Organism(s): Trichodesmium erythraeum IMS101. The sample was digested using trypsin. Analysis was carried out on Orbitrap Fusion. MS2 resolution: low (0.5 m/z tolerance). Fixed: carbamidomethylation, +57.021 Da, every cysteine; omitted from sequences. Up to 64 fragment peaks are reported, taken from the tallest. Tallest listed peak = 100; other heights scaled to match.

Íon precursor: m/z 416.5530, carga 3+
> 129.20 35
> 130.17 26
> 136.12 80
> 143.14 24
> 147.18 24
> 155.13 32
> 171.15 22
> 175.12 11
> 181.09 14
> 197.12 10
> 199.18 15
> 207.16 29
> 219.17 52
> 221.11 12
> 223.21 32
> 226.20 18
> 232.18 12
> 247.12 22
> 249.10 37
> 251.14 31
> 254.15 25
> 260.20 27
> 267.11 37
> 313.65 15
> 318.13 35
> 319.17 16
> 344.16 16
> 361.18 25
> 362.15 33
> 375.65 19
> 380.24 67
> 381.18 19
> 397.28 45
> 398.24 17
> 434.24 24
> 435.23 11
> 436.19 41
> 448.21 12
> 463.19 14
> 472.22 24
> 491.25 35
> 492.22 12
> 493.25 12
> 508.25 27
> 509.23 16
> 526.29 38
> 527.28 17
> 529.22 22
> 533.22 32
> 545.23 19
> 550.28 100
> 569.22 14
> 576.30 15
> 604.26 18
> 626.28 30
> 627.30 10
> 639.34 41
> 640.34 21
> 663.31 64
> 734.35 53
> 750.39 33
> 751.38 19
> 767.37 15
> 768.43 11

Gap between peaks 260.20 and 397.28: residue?
Subtraction gives 137.08, which matches the residue mass of histidine (H) (137.06).

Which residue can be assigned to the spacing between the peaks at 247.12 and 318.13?
The peaks are 71.01 apart, matching alanine (A) with residue mass 71.04.

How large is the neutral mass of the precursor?
Applying (m/z − 1.00728) × 3 yields 1246.637 Da.

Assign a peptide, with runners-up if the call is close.
M[Oxidation]VAYQLEHIK - high, 99%

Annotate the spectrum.
imm. Y 136.12
y1 147.18
y3(2+) 199.18
a2 219.17
b2 247.12
y2 260.20
b3 318.13
b6(2+) 362.15
y3 397.28
y3 isotope 398.24
b4-H2O 463.19
y4-H2O 508.25
y4 526.29
y4 isotope 527.28
y5 639.34
y5 isotope 640.34
y6 767.37

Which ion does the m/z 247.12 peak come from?
m/z 247.12 is identified as b2, representing the first 2 residues (MV), charge 1+.

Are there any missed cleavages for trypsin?
Count: 0.

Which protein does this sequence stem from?
Peptidase M16C associated (Tery_1179, Q116N7), residues 31 to 40.